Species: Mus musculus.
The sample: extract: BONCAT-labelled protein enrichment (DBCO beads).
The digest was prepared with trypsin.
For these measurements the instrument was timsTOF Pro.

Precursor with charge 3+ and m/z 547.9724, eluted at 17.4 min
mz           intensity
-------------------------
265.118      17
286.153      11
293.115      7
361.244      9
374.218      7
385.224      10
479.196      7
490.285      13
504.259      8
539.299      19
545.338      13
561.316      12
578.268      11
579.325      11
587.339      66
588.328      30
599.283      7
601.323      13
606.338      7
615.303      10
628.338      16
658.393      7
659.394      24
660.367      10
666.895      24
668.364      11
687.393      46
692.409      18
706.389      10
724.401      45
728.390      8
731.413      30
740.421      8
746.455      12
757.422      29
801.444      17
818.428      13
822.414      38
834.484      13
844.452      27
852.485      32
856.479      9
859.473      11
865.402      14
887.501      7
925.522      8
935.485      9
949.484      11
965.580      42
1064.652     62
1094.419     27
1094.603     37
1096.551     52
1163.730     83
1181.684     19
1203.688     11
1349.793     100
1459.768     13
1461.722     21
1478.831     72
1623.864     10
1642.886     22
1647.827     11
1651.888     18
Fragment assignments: {"y3": 361.244, "y4": 490.285, "y5": 587.339, "y6": 724.401, "y7": 852.485, "y8": 965.580, "y9": 1064.652, "y10": 1163.730, "y11": 1349.793, "y12": 1478.831, "b2": 293.115, "b3": 479.196, "b4": 578.268, "y6-H2O": 706.389, "y7-H2O": 834.484, "y11-NH3²⁺": 666.895, "y12-NH3²⁺": 731.413, "a2": 265.118, "internal WV": 286.153, "internal WVV": 385.224}
Candidate sequences:
#1 YEWVVIKHPELTK [firm, 99%]
Monoisotopic mass: 1640.8926 Da
Matched intensity: 48%
Protein match: TBC1 domain family member 24 (Tbc1d24, Q3UUG6)
Residues: 442-454
Protein's organism: Mus musculus
Order not fixed by the main ion series: L11-K13